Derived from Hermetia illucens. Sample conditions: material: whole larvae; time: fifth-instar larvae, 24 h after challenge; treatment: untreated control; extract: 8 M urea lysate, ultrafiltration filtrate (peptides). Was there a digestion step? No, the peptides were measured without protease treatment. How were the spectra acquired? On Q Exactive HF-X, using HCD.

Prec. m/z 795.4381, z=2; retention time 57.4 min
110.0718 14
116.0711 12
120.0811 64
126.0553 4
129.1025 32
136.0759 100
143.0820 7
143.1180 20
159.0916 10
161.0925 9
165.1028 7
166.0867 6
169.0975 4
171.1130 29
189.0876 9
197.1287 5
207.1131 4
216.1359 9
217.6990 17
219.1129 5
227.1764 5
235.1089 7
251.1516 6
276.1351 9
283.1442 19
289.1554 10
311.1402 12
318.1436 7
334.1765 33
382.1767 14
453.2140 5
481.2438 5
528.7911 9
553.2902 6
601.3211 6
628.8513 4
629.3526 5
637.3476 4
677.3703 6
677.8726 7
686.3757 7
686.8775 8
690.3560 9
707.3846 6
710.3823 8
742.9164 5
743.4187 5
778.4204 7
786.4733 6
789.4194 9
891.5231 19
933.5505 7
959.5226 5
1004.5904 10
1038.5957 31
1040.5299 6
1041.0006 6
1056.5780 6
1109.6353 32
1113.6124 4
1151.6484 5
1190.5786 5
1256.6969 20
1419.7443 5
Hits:
- VAYFAFSTRSKLLS (firm, 99%)
Theoretical neutral mass: 1588.8613 Da
Matched intensity: 67%
Bonds covered: 7 of 13
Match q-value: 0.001
From protein: Translocon-associated protein subunit delta (HERILL_LOCUS7041, A0A7R8UP70)
Position in protein: 156-169
Precursor neutral mass: 1588.862 Da
Stretches of unproven order: V1-A2, S7-L12
Fragment matches: immonium F (120.08), immonium Y (136.08), a2 (143.12), internal ST-28 (161.09), b2 (171.11), internal ST (189.09), internal AY-28 (207.11), internal SK (216.14), internal FA (219.11), internal LL (227.18), internal AY (235.11), internal YF-28 (283.14), internal YF (311.14), b3 (334.18), internal AYF (382.18), internal AYFA (453.21), b4 (481.24), y11(2+) (628.85), y11(2+) M+1 (629.35), b12-18(2+) (677.37), b12-18(2+) M+1 (677.87), b12(2+) (686.38), b12(2+) M+1 (686.88), y12(2+) (710.38), b13(2+) (742.92), b13(2+) M+1 (743.42), y7-18 (786.47), y8 (891.52), y9 (1038.60), y10 (1109.64), y11 (1256.70), y12 (1419.74)